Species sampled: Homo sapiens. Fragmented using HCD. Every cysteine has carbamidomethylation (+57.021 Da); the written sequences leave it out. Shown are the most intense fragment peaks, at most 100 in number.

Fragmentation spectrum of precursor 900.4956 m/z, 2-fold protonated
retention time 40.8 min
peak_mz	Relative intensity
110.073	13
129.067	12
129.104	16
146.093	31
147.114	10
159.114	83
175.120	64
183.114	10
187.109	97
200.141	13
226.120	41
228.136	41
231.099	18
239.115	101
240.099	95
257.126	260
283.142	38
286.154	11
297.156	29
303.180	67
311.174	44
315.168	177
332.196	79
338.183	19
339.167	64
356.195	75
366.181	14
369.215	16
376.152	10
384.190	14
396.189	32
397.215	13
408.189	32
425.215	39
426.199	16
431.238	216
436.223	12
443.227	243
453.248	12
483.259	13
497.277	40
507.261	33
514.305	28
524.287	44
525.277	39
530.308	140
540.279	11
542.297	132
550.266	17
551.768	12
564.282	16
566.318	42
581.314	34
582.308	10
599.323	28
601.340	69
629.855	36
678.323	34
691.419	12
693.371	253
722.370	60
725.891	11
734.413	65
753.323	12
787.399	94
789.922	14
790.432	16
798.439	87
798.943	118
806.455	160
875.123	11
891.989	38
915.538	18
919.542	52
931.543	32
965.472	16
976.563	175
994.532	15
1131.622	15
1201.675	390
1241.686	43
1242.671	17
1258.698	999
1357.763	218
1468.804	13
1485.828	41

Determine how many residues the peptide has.
Residue count: 16.

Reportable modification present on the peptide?
No reportable modification.

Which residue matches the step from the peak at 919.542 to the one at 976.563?
Gap of 57.021 observed, consistent with residue mass 57.021 for glycine (G).

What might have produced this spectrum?
SVQQVGPQGLLYVQQR - confident

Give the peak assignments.
175.120 [y1], 303.180 [y2], 431.238 [y3], 530.308 [y4], 693.371 [y5], 806.455 [y6], 919.542 [y7], 976.563 [y8], 1201.675 [y10], 601.340 [y10(2+)], 1258.698 [y11], 629.855 [y11(2+)], 1357.763 [y12], 1485.828 [y13], 187.109 [b2], 315.168 [b3], 443.227 [b4], 542.297 [b5], 599.323 [b6], 994.532 [b10], 286.154 [y2-NH3], 1468.804 [y13-NH3], 297.156 [b3-H2O], 425.215 [b4-H2O], 426.199 [b4-NH3], 524.287 [b5-H2O], 159.114 [a2], 514.305 [a5], 891.989 [parent-NH3(2+)], 200.141 [int VQ-CO], 226.120 [int PQ], 228.136 [int VQ], 257.126 [int QQ], 283.142 [int GPQ], 356.195 [int VQQ]

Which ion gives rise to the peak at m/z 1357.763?
Assignment for m/z 1357.763: y12, i.e. the last 12 residues (VGPQGLLYVQQR), charge 1+.

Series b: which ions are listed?
b2, b3, b4, b5, b6 and b10.

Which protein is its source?
Protein N-terminal asparagine amidohydrolase (NTAN1, Q96AB6), residues 37 to 52.